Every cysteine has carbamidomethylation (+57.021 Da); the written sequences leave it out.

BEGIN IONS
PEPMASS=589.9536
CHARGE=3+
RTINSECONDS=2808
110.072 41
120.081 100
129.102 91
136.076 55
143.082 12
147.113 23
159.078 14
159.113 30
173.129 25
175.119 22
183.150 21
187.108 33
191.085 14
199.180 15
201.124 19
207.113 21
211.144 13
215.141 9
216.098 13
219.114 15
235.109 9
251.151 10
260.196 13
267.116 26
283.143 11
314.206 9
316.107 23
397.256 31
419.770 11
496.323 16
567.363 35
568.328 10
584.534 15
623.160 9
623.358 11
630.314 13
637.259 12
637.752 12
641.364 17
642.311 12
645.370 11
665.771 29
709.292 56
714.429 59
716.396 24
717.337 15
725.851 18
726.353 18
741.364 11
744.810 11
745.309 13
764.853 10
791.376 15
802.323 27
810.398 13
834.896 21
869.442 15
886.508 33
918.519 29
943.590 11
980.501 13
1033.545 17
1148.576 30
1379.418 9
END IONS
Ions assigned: 110.072 = imm H; 120.081 = imm F; 129.102 = y1-H2O; 147.113 = y1; 159.113 = a2; 187.108 = b2; 260.196 = y2; 397.256 = y3; 496.323 = y4; 567.363 = y5; 630.314 = y11-NH3(2+); 714.429 = y6; 717.337 = y13-NH3(2+); 725.851 = y13(2+); 726.353 = y13(2+)+i; 791.376 = y14(2+); 834.896 = y15(2+); 918.519 = y8; 1033.545 = y9; 1148.576 = y10
Peptide: VSMSSQN[Deamidated]DGFFAVHLK [98%]
Modifications: deamidation on N7 | Molecular formula: C78H118N20O25S | Calculated monoisotopic mass: 1766.8298 Da | Precursor error: +5.2 ppm | Protein's organism: Homo sapiens | Measured neutral mass: 1766.839 Da

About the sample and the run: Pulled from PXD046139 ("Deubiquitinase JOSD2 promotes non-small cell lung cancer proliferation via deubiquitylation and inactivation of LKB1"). Species of origin: Homo sapiens. Conditions of this sample: material: cell lysate affinity pull-down. Protease: trypsin. MS instrument: Q Exactive Plus | fragmentation: HCD.